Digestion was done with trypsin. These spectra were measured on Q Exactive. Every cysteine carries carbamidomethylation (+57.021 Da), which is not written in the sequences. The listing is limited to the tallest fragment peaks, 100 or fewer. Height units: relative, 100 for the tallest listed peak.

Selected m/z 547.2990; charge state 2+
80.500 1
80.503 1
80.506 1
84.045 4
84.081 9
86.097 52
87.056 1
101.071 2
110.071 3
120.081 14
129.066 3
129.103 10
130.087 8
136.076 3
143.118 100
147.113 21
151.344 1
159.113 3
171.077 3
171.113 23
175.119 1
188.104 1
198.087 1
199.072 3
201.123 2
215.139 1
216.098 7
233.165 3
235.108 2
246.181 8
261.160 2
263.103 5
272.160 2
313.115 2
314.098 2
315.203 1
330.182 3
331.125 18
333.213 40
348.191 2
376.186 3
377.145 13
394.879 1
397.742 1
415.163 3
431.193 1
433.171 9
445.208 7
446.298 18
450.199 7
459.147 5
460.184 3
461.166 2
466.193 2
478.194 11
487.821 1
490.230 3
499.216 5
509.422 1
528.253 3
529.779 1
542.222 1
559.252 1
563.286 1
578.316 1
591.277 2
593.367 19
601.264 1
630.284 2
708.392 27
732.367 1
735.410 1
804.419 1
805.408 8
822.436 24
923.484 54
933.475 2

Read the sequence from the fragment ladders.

Precursor neutral mass is 1092.583 Da (m/z 547.2990, charge state 2+).

The y series is read from the C-terminus and starts from water plus a proton (19.018):
y1 147.113: +128.095 = K
y2 246.181: +99.068 = V
y3 333.213: +87.032 = S
y4 446.298: +113.085 = L/I
y5 593.367: +147.069 = F
y6 708.392: +115.025 = D
y7 822.436: +114.044 = N
y8 923.484: +101.048 = T
From the end of the y ladder to the whole peptide (MH+): 170.11 = possibly A + V, or G + L/I

b series, N-terminal end first, starting from the mass of a proton (1.007):
b2 171.113: +170.106 = possibly A + V, or G + L/I
b3 272.160: +101.047 = T

Putting the steps together: <gap 170.106>TNDFLSVK. This is not a full sequence. I and L are not distinguished.

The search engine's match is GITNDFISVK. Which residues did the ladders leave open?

GI weighs 170.106, for the gap of 170.106.
The whole peptide comes to 1092.582 Da, against 1092.583 measured.

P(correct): 99%
Annotation:
| m/z | ion |
|---|---|
| 84.081 | immonium K-NH3 |
| 86.097 | immonium L/I |
| 87.056 | immonium N |
| 120.081 | immonium F |
| 129.103 | y1-H2O |
| 130.087 | y1-NH3 |
| 143.118 | a2 |
| 147.113 | y1 |
| 171.113 | b2 |
| 188.104 | int. TN-CO |
| 198.087 | int. TN-H2O |
| 201.123 | int. IS |
| 215.139 | int. IT |
| 216.098 | int. TN |
| 233.165 | int. FI-CO |
| 235.108 | int. DF-CO |
| 246.181 | y2 |
| 261.160 | int. FI |
| 263.103 | int. DF |
| 272.160 | b3 |
| 313.115 | int. TND-H2O |
| 315.203 | y3-H2O |
| 330.182 | int. FIS-H2O |
| 331.125 | int. TND |
| 333.213 | y3 |
| 348.191 | int. FIS |
| 376.186 | int. DFI |
| 377.145 | int. NDF |
| 446.298 | y4 |
| 478.194 | int. TNDF |
| 490.230 | int. NDFI |
| 593.367 | y5 |
| 630.284 | b6-H2O |
| 708.392 | y6 |
| 804.419 | y7-H2O |
| 805.408 | y7-NH3 |
| 822.436 | y7 |
| 923.484 | y8 |